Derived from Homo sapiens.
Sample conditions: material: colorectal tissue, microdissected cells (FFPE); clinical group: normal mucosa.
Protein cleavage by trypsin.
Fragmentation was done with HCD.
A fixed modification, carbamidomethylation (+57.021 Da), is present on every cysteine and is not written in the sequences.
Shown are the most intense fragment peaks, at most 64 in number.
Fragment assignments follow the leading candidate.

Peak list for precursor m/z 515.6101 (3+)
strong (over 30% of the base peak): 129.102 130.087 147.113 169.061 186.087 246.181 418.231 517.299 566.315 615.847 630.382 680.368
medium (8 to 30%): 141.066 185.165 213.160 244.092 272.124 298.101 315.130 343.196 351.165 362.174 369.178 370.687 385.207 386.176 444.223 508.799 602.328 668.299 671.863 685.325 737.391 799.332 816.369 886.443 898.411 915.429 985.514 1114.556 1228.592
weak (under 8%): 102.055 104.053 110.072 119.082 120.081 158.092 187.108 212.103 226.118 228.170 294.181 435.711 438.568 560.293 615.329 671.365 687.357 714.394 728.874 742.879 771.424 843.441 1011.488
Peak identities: 147.11 (y1 +K), 246.18 (y2 +V), 418.23 (y4 +GD), 517.30 (y5 +V), 630.38 (y6 +L), 508.80 (y9++ +RMV), 566.32 (y10++ +D), 615.85 (y11++ +V), 680.37 (y12++ +E), 737.39 (y13++ +N), 186.09 (b2 +AN), 315.13 (b3 +E), 685.33 (b6 +VDR), 816.37 (b7 +M), 915.43 (b8 +V), 129.10 (y1-H2O), 130.09 (y1-NH3), 228.17 (y2-H2O), 343.20 (y3-H2O), 671.37 (y12-H2O++), 728.87 (y13-NH3++), 169.06 (b2-NH3), 298.10 (b3-NH3), 668.30 (b6-NH3), 898.41 (b8-NH3), 1011.49 (b9-NH3), 158.09 (a2), 185.17 (int VL-CO), 213.16 (int VL), 244.09 (int NE), 272.12 (int VGD), 385.21 (int LVGD), 102.06 (immonium E), 104.05 (immonium M)
Leading candidate: ANEVDRMVLVGDVK
Confidence: firm, 99%
Elemental formula: C65H113N19O22S; Monoisotopic mass: 1543.8028 Da; Intensity explained: 75%; Neutral mass: 1543.808 Da; Order not fixed by the main ion series: G11-D12